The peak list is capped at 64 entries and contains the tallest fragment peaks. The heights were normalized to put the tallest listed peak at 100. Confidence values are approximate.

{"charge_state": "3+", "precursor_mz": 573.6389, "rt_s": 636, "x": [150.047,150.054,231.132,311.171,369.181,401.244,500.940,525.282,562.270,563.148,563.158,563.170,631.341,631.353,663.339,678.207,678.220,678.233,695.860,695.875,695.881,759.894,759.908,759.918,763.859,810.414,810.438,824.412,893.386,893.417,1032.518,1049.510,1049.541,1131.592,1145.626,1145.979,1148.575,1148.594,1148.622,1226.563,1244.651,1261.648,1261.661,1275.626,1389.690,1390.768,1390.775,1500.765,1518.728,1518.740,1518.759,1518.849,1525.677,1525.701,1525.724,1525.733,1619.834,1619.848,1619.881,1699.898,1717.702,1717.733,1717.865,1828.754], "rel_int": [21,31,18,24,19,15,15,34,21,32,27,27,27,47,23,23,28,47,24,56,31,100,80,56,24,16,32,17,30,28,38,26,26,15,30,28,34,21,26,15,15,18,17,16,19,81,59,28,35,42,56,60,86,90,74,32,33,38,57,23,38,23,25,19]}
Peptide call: VTQEIVTERSVSSRQ
P(correct): 99%
Mods: none; Elemental formula: C70H123N23O27; Theoretical neutral mass: 1717.8959 Da; Share of listed intensity explained: 27%
Assignments:
- b3-H2O, 311.171
- y9^2, 525.282
- y11^2, 631.341
- y6, 663.339
- y12^2, 695.875
- y13^2, 759.894
- y14^2, 810.414
- y9-NH3, 1032.518
- y9, 1049.541
- y10-NH3, 1131.592
- y10, 1148.594
- y11-NH3, 1244.651
- y11, 1261.661
- y12, 1390.768
- y13-H2O, 1500.765
- y13, 1518.759
- y14, 1619.834

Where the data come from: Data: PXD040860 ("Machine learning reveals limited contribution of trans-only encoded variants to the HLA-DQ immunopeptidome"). Sample source (organism): Homo sapiens. Sample conditions: run type: fraction series; strain: IHW09031; material: HLA-homozygous B lymphoblastoid cells; medium: RPMI with 15% fetal bovine serum and sodium pyruvate; extract: HLA-DQ-bound peptides (SPVL3 antibody affinity eluate); fraction: RP-HPLC fraction 16. These are peptides measured without any protease digest. MS instrument: TripleTOF 5600.